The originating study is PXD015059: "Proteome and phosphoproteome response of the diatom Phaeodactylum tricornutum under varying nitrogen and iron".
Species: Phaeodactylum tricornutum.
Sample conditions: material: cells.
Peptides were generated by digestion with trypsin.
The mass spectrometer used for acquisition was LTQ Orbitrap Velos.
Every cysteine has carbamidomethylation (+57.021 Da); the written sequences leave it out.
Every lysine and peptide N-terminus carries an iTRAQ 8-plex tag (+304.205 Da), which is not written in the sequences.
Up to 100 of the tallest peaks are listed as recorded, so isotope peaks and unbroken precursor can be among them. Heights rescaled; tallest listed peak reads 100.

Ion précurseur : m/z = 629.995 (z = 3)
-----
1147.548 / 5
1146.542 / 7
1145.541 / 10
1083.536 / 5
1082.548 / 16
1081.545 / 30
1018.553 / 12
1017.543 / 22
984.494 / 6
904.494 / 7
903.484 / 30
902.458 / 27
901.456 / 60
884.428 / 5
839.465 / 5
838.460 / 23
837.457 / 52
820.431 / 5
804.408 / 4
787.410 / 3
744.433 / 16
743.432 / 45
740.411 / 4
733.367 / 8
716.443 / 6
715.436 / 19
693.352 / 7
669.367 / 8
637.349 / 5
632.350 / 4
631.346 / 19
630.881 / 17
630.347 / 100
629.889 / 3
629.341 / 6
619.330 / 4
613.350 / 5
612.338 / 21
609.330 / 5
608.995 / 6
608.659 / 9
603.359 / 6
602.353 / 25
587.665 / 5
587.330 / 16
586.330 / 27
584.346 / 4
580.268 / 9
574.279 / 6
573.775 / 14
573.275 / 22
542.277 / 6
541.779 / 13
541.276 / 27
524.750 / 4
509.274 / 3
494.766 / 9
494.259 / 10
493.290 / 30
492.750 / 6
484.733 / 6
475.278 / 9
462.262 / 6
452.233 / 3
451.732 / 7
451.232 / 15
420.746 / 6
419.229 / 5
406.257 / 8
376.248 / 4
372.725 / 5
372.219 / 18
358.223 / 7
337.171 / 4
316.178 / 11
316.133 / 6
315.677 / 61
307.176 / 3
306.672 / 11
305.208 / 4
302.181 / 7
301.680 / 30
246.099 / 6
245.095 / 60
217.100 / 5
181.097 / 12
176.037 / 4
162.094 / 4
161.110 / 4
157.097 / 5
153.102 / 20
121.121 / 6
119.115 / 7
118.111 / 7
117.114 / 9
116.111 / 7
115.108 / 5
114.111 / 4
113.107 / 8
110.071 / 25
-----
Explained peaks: y5 586.33, y6 733.37, y7 804.41, y8 901.46, y8²⁺ 451.23, y9²⁺ 524.75, y10 1145.54, y10²⁺ 573.28, b1 406.26, b2 493.29, b3²⁺ 315.68, b4 743.43, b4²⁺ 372.22, b5²⁺ 420.75, b6²⁺ 494.26, y6-CH4SO 669.37, y8-CH4SO 837.46, y8-NH3 884.43, y8-CH4SO²⁺ 419.23, y9-CH4SO 984.49, y9-CH4SO²⁺ 492.75, y10-CH4SO 1081.55, y10-CH4SO²⁺ 541.28, b2-H2O 475.28, b3-H2O 612.34, b3-H2O²⁺ 306.67, a3 602.35, a4 715.44, precursor-CH4SO³⁺ 608.66, int PM(+15.99)-CO 217.10, int PM(+15.99) 245.10, int M(+15.99)PA 316.13, imm H 110.07, reporter ion 113.11, reporter ion 114.11, reporter ion 115.11, reporter ion 116.11, reporter ion 117.11, reporter ion 118.11, reporter ion 119.12, reporter ion 121.12, int PM(+15.99) M+1 246.10, b3-H2O²⁺ M+1 307.18, b3²⁺ M+1 316.18, y8²⁺ M+1 451.73, y8²⁺ M+2 452.23, y10-CH4SO²⁺ M+1 541.78, y10-CH4SO²⁺ M+2 542.28, y10²⁺ M+1 573.78, y10²⁺ M+2 574.28, y5 M+1 587.33, a3 M+1 603.36, precursor-CH4SO³⁺ M+1 609.00, precursor-CH4SO³⁺ M+2 609.33, a4 M+1 716.44, b4 M+1 744.43, y8-CH4SO M+1 838.46, y8-CH4SO M+2 839.47, y8 M+1 902.46, y10-CH4SO M+1 1082.55, y10 M+1 1146.54, y10 M+2 1147.55
Suggested sequence: TSHIPM(+15.99)PAM(+15.99)PSLRN
Probability: 99%
Modifications: oxidation on M6 and oxidation on M9
Molecular formula: C73[13C]7H134N23[15N]O24S2
Theoretical neutral mass: 1886.9649 Da
Share of listed intensity explained: 69%
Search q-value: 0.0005